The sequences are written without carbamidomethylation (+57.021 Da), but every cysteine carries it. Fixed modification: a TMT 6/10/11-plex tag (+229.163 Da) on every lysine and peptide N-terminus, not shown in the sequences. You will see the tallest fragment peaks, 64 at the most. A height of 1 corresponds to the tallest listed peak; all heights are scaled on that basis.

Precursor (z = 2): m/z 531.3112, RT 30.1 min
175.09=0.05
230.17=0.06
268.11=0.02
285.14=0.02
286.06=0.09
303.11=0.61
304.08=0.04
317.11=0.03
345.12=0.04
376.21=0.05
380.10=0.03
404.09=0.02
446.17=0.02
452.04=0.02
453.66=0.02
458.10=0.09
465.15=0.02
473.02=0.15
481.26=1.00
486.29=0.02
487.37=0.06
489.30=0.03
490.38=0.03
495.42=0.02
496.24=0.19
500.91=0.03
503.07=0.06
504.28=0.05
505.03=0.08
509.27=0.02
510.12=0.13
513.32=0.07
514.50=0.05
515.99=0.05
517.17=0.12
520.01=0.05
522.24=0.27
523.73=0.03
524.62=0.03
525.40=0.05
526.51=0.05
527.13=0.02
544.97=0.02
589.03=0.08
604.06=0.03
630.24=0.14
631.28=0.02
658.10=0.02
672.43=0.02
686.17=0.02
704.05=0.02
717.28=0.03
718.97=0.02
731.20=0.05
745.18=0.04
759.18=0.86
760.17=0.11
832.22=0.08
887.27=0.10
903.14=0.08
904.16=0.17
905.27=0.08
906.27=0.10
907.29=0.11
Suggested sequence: SSLLEQR
Estimated probability: 65%
Also possible: SSILEQR (30%)
The sequence fits with Ile and with Leu.
Observed mass: 1060.608 Da
Peak labels, taking the likeliest candidate:
- y1, 175.09
- y2-NH3, 286.06
- y2, 303.11
- b1, 317.11
- a2, 376.21
- b2, 404.09
- a3, 489.30
- b3, 517.17
- parent-H2O(2+), 522.24
- y4-H2O, 527.13
- b4, 630.24
- b4 isotope, 631.28
- y5, 658.10
- y6, 745.18
- b5, 759.18
- b5 isotope, 760.17
- b6, 887.27

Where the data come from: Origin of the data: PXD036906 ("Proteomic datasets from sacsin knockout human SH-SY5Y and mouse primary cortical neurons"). Material from Mus musculus was analysed. The protease here was trypsin. Fragmentation | CID. The fragment scans are low resolution (about ±0.5 m/z).